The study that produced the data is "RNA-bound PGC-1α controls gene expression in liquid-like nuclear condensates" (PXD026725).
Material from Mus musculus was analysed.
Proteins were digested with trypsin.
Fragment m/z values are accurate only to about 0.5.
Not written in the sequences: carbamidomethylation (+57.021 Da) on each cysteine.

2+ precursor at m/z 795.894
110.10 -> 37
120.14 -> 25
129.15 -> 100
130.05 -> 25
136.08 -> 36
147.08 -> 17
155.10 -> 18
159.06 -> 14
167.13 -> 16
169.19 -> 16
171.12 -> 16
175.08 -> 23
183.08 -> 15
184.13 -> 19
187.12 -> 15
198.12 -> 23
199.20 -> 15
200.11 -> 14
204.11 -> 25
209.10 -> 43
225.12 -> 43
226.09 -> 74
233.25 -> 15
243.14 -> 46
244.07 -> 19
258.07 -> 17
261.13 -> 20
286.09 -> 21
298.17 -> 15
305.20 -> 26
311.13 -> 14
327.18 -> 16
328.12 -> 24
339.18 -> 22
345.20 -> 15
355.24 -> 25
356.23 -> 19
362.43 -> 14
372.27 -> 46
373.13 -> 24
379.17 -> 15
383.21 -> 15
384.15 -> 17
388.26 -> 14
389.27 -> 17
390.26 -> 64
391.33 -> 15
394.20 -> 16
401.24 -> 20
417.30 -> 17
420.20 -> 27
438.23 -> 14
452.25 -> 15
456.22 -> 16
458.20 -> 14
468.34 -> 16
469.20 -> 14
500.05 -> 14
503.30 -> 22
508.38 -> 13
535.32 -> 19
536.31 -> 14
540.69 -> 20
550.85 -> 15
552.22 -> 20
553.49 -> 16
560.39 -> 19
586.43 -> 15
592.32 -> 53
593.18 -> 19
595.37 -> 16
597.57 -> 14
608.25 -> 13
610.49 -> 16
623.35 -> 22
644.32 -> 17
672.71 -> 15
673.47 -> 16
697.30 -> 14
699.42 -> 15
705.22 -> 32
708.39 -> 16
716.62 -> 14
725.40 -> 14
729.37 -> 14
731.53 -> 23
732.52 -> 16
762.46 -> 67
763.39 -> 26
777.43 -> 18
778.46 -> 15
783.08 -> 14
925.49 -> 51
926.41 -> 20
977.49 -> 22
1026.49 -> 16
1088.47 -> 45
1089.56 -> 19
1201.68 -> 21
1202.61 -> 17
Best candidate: NKFIYYGIGDDTGK - 0.99
Elemental formula: C73H107N17O23 | Calculated monoisotopic mass: 1589.7726 Da | Bonds covered: 12 of 13 | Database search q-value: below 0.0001 | Source protein: Interferon-activable protein 204 (Ifi204, P0DOV2) | Species: Mus musculus | Measured neutral mass: 1589.773 Da | Residues whose order the peaks leave open: N1-K2
Peaks accounted for: imm F at 120.14; y1-H2O at 129.15; imm Y at 136.08; y1 at 147.08; y2-NH3 at 187.12; y2 at 204.11; b2-H2O at 225.12; b2-NH3 at 226.09; b2 at 243.14; y3 at 305.20; b3-H2O at 372.27; b3 at 390.26; b3 13C at 391.33; y4 at 420.20; b4 at 503.30; y5 at 535.32; y6 at 592.32; y6 13C at 593.18; y7 at 705.22; y8 at 762.46; y8 13C at 763.39; y9 at 925.49; y9 13C at 926.41; y10 at 1088.47; y10 13C at 1089.56; y11 at 1201.68; y11 13C at 1202.61